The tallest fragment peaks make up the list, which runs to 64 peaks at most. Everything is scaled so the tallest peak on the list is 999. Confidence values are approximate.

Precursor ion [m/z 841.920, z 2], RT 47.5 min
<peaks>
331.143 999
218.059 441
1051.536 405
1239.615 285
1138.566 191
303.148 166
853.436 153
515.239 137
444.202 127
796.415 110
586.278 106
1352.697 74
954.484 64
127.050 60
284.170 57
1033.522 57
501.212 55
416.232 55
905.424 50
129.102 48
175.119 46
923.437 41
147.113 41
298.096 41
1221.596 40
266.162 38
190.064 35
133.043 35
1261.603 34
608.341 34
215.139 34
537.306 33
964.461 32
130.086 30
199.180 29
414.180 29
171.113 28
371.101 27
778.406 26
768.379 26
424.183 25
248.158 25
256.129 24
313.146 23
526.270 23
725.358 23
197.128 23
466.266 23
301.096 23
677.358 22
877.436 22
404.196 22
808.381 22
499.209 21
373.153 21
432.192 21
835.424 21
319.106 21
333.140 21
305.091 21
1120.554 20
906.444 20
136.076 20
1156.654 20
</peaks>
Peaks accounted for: y1 = 147.113; y2 = 284.170; y3 = 444.202; y4 = 515.239; y5 = 586.278; y7 = 796.415; y8 = 853.436; y9 = 954.484; y10 = 1051.536; y10++ = 526.270; y11 = 1138.566; y13 = 1352.697; b2 = 218.059; b3 = 331.143; y1-H2O = 129.102; y1-NH3 = 130.086; y2-H2O = 266.162; y10-H2O = 1033.522; y11-H2O = 1120.554; y12-H2O = 1221.596; a1 = 133.043; a2 = 190.064; a3 = 303.148; int. GL = 171.113; int. IT-H2O = 197.128; int. IT = 215.139; int. PTG = 256.129; int. C(cam)H = 298.096; int. PTGPL = 466.266; int. PTGPLA = 537.306
Proposed peptides:
* C(cam)GLITSPTGPLAAC(cam)HK (prob. 50%)
* C(cam)GLLTSPTGPLAAC(cam)HK (prob. 50%)
The I/L forms fit the peaks equally well.
Measured neutral mass: 1681.825 Da

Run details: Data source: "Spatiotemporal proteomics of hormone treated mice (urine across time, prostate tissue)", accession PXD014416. The sample analysed here came from Mus musculus. Sample conditions: material: prostate; treatment: untreated; time: 8 weeks. Proteins were cut into peptides with trypsin. MS instrument: Q Exactive | fragmentation: HCD.